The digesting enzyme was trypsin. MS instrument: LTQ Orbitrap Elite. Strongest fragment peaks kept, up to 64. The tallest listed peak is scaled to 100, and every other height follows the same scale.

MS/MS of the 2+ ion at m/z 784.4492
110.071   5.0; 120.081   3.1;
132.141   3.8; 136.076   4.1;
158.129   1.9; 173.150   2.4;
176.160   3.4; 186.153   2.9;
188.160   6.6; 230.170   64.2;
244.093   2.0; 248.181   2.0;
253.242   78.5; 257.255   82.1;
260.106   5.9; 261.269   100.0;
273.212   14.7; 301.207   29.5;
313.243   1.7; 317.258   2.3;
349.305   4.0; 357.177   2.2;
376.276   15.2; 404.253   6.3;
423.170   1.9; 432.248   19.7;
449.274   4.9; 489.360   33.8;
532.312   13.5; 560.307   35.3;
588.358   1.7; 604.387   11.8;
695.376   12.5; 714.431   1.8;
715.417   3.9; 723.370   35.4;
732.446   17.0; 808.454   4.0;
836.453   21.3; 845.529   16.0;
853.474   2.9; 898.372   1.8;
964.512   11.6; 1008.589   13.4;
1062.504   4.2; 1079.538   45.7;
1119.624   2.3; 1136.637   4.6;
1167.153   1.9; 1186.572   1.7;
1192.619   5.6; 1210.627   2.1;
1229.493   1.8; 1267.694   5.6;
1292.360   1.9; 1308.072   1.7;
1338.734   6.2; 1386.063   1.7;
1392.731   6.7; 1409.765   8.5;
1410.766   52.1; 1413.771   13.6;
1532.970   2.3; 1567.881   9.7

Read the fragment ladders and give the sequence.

The precursor at m/z 784.4492 with charge 2+ has a neutral mass of 1566.884 Da.

y-ion series, C-terminus onward, starting at 19.018 (water plus a proton):
y1 376.276: +357.258 = K(+229.16)
y2 489.360: +113.084 = L/I
y3 604.387: +115.027 = D
y4 732.446: +128.059 = Q
y5 845.529: +113.083 = L/I
y6 1008.589: +163.060 = Y
y8 1267.694: +259.105 = a gap, perhaps C(+57.02) + V, or M + Q
Delta (MH+ - last y): 300.20 = A with the terminal +229.16

b ions in order from the N-terminus, measured from a proton (1.007):
b1 301.207: +300.200 = A with the terminal +229.16
b2 432.248: +131.041 = M
b3 560.307: +128.059 = Q
b4 723.370: +163.063 = Y
b5 836.453: +113.083 = L/I
b6 964.512: +128.059 = Q
b7 1079.538: +115.026 = D
b8 1192.619: +113.081 = L/I
How far from the last b ion to MH+ minus water? 357.26 = K(+229.16)

The matching sequence is [TMT6plex]-AMQYLQDLK[TMT6plex], which has a calculated mass of 1566.885 Da. The mass differences alone cannot distinguish L from I.

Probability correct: 99%
Peak assignments: cleaved tag at 230.170 | b7 at 1079.538 | b4 at 723.370 | b3 at 560.307 | y2 at 489.360 | b1 at 301.207 | b5 at 836.453 | b2 at 432.248 | y4 at 732.446 | y5 at 845.529 | y1 at 376.276 | a1 at 273.212 | a3 at 532.312 | y6 at 1008.589 | a4 at 695.376 | y3 at 604.387 | b6 at 964.512 | a2 at 404.253 | internal-MQ at 260.106 | b8 at 1192.619 | y8 at 1267.694 | b7-NH3 at 1062.504 | Imm-Y at 136.076 | a5 at 808.454 | y4-NH3 at 715.417 | y7-NH3 at 1119.624 | internal-LQD at 357.177 | internal-QD at 244.093 | internal-MQY at 423.170 | y4-H2O at 714.431